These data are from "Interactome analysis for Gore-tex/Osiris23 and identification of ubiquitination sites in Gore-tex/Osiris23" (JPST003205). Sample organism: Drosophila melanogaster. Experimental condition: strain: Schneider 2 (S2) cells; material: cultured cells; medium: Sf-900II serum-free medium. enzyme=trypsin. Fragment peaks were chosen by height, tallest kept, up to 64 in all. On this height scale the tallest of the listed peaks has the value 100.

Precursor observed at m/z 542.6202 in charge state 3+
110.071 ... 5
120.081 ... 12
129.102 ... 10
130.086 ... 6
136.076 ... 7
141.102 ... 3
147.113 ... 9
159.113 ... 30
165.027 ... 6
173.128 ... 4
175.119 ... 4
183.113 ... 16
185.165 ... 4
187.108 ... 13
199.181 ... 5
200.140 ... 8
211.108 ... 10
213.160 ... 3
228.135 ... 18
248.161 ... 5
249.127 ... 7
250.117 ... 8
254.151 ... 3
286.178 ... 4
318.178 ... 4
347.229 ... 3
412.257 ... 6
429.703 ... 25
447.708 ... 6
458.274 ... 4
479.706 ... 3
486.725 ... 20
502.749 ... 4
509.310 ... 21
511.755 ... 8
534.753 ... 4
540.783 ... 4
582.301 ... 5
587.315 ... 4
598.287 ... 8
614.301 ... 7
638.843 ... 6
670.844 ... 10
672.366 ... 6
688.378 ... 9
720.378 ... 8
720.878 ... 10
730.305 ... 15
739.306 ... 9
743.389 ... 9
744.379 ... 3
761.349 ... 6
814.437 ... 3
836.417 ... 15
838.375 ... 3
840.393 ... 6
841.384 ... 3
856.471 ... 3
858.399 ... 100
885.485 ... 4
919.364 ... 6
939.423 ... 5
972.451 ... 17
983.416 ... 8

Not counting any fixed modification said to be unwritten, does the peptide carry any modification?
Yes: oxidation on M5.

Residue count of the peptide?
The peptide is 15 residues long.

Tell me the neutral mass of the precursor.
1624.839 Da = 3 × (m/z − 1.00728).

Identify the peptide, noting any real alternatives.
{"SVVLM[Oxidation]SHLGRPDGNK": "confident, 99%"}

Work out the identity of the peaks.
147.113 [y1], 318.178 [y3], 743.389 [y7], 856.471 [y8], 540.783 [y10^2+], 614.301 [y11^2+], 670.844 [y12^2+], 720.378 [y13^2+], 187.108 [b2], 286.178 [b3], 129.102 [y1-H2O], 130.086 [y1-NH3], 582.301 [y11-CH4SO^2+], 638.843 [y12-CH4SO^2+], 688.378 [y13-CH4SO^2+], 159.113 [a2], 110.071 [imm H], 720.878 [y13^2+ 13C]

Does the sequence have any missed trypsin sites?
None were missed.

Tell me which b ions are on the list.
b2 and b3.

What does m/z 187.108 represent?
The m/z 187.108 peak is b2, meaning the first 2 residues (SV), charge 1+.